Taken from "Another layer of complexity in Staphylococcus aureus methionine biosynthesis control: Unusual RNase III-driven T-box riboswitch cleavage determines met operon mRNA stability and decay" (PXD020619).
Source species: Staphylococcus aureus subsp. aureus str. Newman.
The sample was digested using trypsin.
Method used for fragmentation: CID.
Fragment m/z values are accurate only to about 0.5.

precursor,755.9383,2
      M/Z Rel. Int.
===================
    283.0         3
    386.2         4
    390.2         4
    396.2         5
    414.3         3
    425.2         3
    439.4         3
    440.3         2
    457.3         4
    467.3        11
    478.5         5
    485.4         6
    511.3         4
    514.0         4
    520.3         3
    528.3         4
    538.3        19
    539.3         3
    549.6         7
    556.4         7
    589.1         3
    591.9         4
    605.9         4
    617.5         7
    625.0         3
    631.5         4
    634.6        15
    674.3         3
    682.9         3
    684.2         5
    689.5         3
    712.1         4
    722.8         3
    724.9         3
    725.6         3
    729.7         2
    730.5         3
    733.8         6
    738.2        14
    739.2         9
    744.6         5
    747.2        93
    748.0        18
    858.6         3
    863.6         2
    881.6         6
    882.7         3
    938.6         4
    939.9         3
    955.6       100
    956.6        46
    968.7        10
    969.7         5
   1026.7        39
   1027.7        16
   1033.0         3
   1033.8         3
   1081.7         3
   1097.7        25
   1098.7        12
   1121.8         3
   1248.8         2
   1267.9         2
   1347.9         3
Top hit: SGVGLAAPQINISKR, probability 0.99
Mods: none
Elemental formula: C65H115N21O20
Calculated monoisotopic mass: 1509.8627 Da
Precursor mass error: -0.4 ppm
Cleavages seen: 9 of 14
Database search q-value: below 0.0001
Explained peaks: 386.2 a5, 390.2 y3, 396.2 b5-H2O, 414.3 b5, 457.3 a6, 467.3 b6-H2O, 478.5 y8++, 538.3 b7-H2O, 539.3 b7-H2O isotope, 556.4 b7, 605.9 y11++, 617.5 y5, 634.6 y12++, 730.5 y6, 747.2 precursor-H2O++, 858.6 y7, 938.6 y8-NH3, 955.6 y8, 956.6 y8 isotope, 1026.7 y9, 1027.7 y9 isotope, 1097.7 y10, 1098.7 y10 isotope, 1121.8 b12, 1267.9 y12